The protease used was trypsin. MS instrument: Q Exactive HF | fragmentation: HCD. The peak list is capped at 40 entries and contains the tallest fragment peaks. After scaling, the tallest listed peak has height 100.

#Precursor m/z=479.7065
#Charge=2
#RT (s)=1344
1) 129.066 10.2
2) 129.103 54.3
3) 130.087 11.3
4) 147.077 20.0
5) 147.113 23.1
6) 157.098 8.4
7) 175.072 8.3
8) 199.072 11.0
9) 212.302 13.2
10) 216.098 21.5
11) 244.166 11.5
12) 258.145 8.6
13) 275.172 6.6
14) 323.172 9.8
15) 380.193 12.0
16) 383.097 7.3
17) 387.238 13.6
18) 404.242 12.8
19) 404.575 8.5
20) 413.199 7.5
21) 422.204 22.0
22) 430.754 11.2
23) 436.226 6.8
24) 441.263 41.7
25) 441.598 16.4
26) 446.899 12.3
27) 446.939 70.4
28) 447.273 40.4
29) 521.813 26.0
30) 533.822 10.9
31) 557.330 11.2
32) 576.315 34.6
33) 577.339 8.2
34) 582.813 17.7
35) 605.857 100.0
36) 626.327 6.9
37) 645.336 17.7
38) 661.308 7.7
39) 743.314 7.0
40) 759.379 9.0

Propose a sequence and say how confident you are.
TNS[Phospho]PGFQK 99%

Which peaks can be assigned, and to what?
129.103: y1-H2O
130.087: y1-NH3
147.113: y1
199.072: b2-NH3
216.098: b2
258.145: y2-NH3
275.172: y2
323.172: y6-H3PO4^2
380.193: y7-H3PO4^2
383.097: b3
576.315: y5
645.336: y6-H3PO4
743.314: y6
759.379: y7-H3PO4

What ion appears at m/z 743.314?
Ion y6 is the peak at m/z 743.314: the last 6 residues (SPGFQK), charge 1+.

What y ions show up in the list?
y1, y2, y5 and y6.

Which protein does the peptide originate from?
RNA-binding protein 26 (RBM26, Q5T8P6), residues 516 to 523.

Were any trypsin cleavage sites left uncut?
None were missed.